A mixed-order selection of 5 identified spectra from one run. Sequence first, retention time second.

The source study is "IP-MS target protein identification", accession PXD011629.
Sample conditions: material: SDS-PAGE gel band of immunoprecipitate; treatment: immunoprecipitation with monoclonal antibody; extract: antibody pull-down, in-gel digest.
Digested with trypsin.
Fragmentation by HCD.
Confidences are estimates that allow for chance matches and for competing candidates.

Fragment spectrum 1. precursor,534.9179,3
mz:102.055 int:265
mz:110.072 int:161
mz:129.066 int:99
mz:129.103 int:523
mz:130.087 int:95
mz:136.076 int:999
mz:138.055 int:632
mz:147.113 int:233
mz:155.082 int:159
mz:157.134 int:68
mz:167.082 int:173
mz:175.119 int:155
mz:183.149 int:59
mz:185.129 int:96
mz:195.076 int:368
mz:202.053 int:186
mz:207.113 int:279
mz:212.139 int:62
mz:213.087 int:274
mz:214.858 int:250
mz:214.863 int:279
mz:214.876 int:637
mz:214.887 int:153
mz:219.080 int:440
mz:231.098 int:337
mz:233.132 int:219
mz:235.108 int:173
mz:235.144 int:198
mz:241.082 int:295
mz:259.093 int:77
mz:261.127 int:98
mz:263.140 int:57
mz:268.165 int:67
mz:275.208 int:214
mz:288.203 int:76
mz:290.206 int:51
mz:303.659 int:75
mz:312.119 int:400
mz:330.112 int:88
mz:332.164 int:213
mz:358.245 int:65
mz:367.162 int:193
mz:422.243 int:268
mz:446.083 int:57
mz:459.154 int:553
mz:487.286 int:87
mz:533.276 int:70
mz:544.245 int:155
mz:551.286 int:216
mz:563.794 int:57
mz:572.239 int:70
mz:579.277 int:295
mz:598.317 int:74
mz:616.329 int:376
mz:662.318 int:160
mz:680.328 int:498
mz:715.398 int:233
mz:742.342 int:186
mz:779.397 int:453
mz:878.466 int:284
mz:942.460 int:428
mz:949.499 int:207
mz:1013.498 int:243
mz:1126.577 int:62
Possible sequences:
1) EEAM[Oxidation]IAYVEEM[Oxidation]KK, 99%
Peak labels: immonium Y at 136.076 | b4-H2O at 459.154 | y1-H2O at 129.103 | y5 at 680.328 | y6 at 779.397 | int AM[Oxidation] at 219.080 | y7 at 942.460 | b3-H2O at 312.119 | y5-CH4SO at 616.329 | a2 at 231.098 | b2-H2O at 241.082 | y7-CH4SO at 878.466 | int AY-CO at 207.113 | y3 at 422.243 | a1 at 102.055 | y8 at 1013.498 | y1 at 147.113 | y6-CH4SO at 715.398 | int M[Oxidation]I-CO at 233.132 | y4 at 551.286 | y2 at 275.208 | int AM[Oxidation]I at 332.164 | y8-CH4SO at 949.499 | int YV-CO at 235.144 | int AY at 235.108 | y5-H2O at 662.318 | int M[Oxidation]I at 261.127 | int IA at 185.129 | y1-NH3 at 130.087 | y4-CH4SO at 487.286 | b2 at 259.093 | b5-H2O at 572.239 | y4-H2O at 533.276 | int IA-CO at 157.134 | y3-CH4SO at 358.245 | y9 at 1126.577 | int YV at 263.140 | y9 2+ at 563.794
RT (min): 34.5

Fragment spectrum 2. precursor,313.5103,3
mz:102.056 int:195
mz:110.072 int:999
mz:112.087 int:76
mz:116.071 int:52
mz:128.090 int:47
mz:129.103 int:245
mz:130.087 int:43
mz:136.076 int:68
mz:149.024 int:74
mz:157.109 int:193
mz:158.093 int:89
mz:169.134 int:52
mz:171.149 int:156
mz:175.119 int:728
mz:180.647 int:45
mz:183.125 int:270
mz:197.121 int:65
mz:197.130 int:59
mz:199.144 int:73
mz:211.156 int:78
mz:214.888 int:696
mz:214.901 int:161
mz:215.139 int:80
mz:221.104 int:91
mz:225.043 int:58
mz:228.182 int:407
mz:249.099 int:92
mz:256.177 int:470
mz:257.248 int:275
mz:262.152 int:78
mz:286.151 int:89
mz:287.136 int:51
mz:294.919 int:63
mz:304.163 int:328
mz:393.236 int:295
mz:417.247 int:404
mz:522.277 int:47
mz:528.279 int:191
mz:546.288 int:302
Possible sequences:
1) RVHELER, 99%
Peak labels: immonium H at 110.072 | y1 at 175.119 | b2 at 256.177 | a2 at 228.182 | y3 at 417.247 | y2 at 304.163 | y4 at 546.288 | b3 at 393.236 | immonium E at 102.056 | y1-H2O at 157.109 | y4-H2O at 528.279 | y1-NH3 at 158.093 | y2-H2O at 286.151 | immonium R-NH3 at 112.087 | b3 2+ at 197.121 | y2-NH3 at 287.136 | b4 at 522.277
RT (min): 21.7

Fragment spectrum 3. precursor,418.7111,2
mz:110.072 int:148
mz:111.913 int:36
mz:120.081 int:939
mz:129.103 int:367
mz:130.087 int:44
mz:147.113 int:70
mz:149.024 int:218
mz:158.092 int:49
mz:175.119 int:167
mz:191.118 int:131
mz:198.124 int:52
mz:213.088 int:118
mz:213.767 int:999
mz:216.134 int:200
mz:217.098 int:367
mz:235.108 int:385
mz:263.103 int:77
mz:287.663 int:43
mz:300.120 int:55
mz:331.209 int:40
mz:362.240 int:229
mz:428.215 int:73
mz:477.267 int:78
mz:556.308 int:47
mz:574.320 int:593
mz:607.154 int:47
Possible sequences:
1) FDPDSKK, 95%
Peak labels: immonium F at 120.081 | y5 at 574.320 | a2 at 235.108 | y1-H2O at 129.103 | y3 at 362.240 | int SK at 216.134 | int DP at 213.088 | y4 at 477.267 | b2 at 263.103 | int PDSK at 428.215 | y1 at 147.113 | int PDS at 300.120 | int SK-H2O at 198.124 | y5-H2O at 556.308 | y1-NH3 at 130.087 | y5 2+ at 287.663
RT (min): 22.1

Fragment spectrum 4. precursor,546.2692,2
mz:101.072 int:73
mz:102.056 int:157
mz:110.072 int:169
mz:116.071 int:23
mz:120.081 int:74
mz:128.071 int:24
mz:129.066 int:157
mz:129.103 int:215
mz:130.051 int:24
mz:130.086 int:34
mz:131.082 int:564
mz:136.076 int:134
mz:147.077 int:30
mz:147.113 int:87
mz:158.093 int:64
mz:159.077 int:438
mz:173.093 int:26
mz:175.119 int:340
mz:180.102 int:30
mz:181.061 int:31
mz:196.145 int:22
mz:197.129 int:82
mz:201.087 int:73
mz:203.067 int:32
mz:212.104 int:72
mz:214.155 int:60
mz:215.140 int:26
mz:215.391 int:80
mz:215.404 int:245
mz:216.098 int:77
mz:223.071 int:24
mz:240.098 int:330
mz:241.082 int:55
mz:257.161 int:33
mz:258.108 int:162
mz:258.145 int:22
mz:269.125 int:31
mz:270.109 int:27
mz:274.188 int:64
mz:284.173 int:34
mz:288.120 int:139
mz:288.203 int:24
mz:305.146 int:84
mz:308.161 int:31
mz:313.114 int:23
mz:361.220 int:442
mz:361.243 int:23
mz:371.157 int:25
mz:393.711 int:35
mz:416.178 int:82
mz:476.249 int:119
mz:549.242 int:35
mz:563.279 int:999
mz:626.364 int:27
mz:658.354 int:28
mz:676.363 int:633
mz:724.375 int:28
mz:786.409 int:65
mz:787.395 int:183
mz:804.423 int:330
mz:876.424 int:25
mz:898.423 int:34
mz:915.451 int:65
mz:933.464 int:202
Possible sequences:
1) SAEQISDSVR, 99%
Peak labels: y5 at 563.279 | y6 at 676.363 | a2 at 131.082 | y3 at 361.220 | b2 at 159.077 | y1 at 175.119 | y7 at 804.423 | int EQ-H2O at 240.098 | y8 at 933.464 | y7-NH3 at 787.395 | int EQ at 258.108 | immonium E at 102.056 | b3 at 288.120 | y4 at 476.249 | b4 at 416.178 | int AE at 201.087 | immonium Q at 101.072 | y7-H2O at 786.409 | y8-H2O at 915.451 | y2 at 274.188 | y1-NH3 at 158.093 | y7-H2O 2+ at 393.711 | y2-NH3 at 257.161 | int SD at 203.067 | y6-H2O at 658.354 | b3-H2O at 270.109 | int AE-CO at 173.093
RT (min): 29.2

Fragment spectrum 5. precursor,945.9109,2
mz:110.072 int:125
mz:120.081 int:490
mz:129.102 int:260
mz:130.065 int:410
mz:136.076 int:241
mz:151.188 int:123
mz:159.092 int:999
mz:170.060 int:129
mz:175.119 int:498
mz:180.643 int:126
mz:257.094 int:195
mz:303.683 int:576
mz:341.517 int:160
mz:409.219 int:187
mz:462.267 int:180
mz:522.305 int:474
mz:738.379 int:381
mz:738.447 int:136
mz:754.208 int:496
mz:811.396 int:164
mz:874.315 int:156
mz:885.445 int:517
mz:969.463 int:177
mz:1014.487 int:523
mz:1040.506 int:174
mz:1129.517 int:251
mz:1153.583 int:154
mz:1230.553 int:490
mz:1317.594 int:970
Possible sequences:
1) WSGNESTDEFSELSFR, 99%
Peak labels: immonium W at 159.092 | y11 at 1317.594 | y8 at 1014.487 | y7 at 885.445 | y1 at 175.119 | immonium F at 120.081 | y10 at 1230.553 | y4 at 522.305 | y6 at 738.379 | y9 at 1129.517 | y3 at 409.219
RT (min): 49.6